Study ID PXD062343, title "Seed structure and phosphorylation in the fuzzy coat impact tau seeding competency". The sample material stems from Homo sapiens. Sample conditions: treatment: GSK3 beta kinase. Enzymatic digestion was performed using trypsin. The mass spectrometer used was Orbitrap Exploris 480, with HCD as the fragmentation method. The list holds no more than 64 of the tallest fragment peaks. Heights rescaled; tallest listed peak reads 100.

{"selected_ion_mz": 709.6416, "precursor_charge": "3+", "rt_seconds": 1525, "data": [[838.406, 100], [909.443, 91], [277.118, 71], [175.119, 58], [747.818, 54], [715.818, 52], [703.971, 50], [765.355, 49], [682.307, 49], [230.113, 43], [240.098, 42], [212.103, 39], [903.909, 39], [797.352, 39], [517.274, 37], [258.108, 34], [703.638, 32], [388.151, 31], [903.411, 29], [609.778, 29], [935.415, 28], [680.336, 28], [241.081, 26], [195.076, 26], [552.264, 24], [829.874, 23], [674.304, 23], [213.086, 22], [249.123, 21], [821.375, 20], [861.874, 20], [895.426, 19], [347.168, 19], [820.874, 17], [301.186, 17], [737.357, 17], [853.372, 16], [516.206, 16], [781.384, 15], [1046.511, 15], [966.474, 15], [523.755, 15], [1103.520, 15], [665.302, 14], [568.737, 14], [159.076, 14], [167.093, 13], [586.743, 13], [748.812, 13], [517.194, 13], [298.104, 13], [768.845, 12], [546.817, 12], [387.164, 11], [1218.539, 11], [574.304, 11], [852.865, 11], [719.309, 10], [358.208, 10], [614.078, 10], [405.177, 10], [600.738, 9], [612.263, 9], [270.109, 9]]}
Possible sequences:
- QEFEVM[Oxidation]EDH[Carbamidomethyl]AGTYGLGDR (confidence 40%)
- QEFEVM[Oxidation]ED[Carbamidomethyl]HAGTYGLGDR (confidence 30%)
The fragments leave the site open.
Measured neutral mass: 2125.903 Da
Peak identities for the first candidate:
159.076	GT internal
175.119	y(1)+
230.113	a(2)+
240.098	b(2)-H2O+
241.081	b(2)-NH3+
249.123	EF-CO internal
258.108	b(2)+
277.118	EF internal
347.168	y(3)+
387.164	b(3)-H2O+
388.151	b(3)-NH3+
405.177	b(3)+
516.206	b(4)-H2O+
517.194	b(4)-NH3+
517.274	y(5)+
552.264	y(10)++
600.738	b(9)-H2O++
609.778	y(11)++
674.304	y(12)++
680.336	y(6)+
703.638	precursor-H2O+++
703.971	precursor-NH3+++
715.818	y(13)-CH4SO++
747.818	y(13)++
765.355	y(14)-CH4SO++
781.384	y(7)+
797.352	y(14)++
821.375	y(8)-NH3+
829.874	y(15)-CH4SO++
838.406	y(8)+
852.865	y(15)-H2O++
853.372	y(15)-H2O++ M+1
861.874	y(15)++
903.411	y(16)-CH4SO++
903.909	y(16)-CH4SO++ M+1
909.443	y(9)+
935.415	y(16)++
1103.520	y(10)+
1218.539	y(11)+